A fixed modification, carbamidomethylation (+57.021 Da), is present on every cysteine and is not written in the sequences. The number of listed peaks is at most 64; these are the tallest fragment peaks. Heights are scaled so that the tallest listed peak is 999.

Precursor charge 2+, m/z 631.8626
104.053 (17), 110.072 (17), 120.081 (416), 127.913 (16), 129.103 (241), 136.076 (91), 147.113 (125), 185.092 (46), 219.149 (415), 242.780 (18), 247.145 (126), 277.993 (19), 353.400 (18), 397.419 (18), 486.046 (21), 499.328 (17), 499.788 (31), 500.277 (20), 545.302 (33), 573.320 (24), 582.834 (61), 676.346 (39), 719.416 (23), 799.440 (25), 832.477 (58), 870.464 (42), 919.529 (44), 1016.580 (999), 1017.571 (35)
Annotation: y1 +K at 147.11; y6 at 719.42; y8 +SL at 919.53; y9 +P at 1016.58; b2 +VF at 247.15; y1-H2O at 129.10; y9-H2O^2 at 499.79; y9-NH3^2 at 500.28; y10-H2O^2 at 573.32; a2 at 219.15; internal-PS at 185.09; imm. M at 104.05; imm. F at 120.08
Best match: VFPSLKEMLAK
Reliability: strong, 90%
PTMs: none
Chemical formula: C59H99N13O15S
Error: +0.2 ppm
Intensity explained: 83%
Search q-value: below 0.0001
Neutral mass: 1261.711 Da

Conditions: Species of origin: Nitrososphaera viennensis EN76. Experimental condition: strain: EN76; material: cells; treatment: copper limitation (TETA chelator); time: 13 days; extract: TRIzol protein extract. Peptides were produced with trypsin as the protease. The mass spectrometer was Q Exactive Plus. Where isotope peaks gave a fragment's charge, it was converted to its singly charged m/z.